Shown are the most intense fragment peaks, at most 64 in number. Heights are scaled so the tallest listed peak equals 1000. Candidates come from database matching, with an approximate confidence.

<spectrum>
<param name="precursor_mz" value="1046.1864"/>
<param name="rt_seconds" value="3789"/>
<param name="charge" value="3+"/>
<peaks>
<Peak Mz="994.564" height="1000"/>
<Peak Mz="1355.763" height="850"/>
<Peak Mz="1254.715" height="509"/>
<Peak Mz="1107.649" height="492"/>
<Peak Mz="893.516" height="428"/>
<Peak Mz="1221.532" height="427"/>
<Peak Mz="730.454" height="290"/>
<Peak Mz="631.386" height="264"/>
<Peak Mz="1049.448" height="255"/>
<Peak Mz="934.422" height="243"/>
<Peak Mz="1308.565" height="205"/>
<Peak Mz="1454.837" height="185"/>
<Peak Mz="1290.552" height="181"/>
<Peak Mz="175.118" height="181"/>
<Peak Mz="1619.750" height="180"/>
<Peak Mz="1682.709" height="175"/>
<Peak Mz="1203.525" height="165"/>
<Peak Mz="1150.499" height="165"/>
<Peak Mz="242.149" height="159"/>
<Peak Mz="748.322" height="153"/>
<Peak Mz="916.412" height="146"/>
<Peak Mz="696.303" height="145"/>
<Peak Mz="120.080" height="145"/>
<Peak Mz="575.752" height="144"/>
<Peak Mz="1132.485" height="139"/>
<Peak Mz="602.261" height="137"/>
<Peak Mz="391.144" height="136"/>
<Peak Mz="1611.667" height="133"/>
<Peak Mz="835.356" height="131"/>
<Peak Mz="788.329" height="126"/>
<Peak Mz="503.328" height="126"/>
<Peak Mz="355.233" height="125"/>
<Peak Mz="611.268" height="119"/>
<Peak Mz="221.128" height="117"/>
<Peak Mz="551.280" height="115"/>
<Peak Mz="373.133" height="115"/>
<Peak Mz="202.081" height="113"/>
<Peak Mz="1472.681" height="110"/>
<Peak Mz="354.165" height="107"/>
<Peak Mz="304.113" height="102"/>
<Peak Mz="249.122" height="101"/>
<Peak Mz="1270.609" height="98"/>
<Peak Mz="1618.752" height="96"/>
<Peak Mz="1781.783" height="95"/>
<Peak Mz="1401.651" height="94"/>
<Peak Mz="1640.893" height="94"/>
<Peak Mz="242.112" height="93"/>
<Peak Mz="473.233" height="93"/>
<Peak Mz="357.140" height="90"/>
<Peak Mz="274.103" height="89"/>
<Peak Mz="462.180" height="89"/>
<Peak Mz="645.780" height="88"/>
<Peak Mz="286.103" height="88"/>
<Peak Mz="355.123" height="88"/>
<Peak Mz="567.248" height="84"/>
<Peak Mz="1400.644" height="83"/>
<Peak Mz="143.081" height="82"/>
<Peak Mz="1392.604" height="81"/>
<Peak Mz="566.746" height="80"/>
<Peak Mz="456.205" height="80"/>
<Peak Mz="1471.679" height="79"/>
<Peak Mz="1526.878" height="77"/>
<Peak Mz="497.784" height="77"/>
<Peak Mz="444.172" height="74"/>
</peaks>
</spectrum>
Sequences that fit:
1. [Gln->pyro-Glu]-QELEQHSVDTASTSDAVTFITYVQSLKR	99%
Matched intensity: 79%
Backbone bonds with an ion: 21 of 27
Protein: Cytoplasmic dynein 1 heavy chain 1 (DYNC1H1, Q14204)
Location: 1151-1178
Peak identities:
immonium F	120.080
y1	175.118
int. TF-28	221.128
int. TF	249.122
int. SDA	274.103
int. TSD-18	286.103
int. TSD	304.113
b3	354.165
int. STSD	391.144
y8^2	497.784
y4	503.328
b10-18^2	566.746
b10-18^2+i	567.248
b10^2	575.752
b11-18^2	602.261
b5	611.268
y5	631.386
b12-18^2	645.780
b13-18^2	696.303
y6	730.454
b6	748.322
b7	835.356
y7	893.516
b8-18	916.412
b8	934.422
y8	994.564
b9	1049.448
y9	1107.649
b10-18	1132.485
b10	1150.499
b11-18	1203.525
b11	1221.532
y10	1254.715
b12-18	1290.552
b12	1308.565
y11	1355.763
y12	1454.837
b15	1611.667
y14	1640.893
b16	1682.709
b17	1781.783

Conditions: Source species: Homo sapiens. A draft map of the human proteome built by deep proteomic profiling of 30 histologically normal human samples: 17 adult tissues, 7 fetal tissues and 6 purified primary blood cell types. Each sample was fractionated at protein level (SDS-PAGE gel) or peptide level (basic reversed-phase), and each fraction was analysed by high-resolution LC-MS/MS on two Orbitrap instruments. The sample: clinical group: histologically normal; time: fetal; material: testis; extract: basic reversed-phase peptide fractionation; method: basic reversed-phase fractionation, LTQ Orbitrap Elite; fraction: 21. The digesting enzyme was trypsin. Dissociation method: HCD.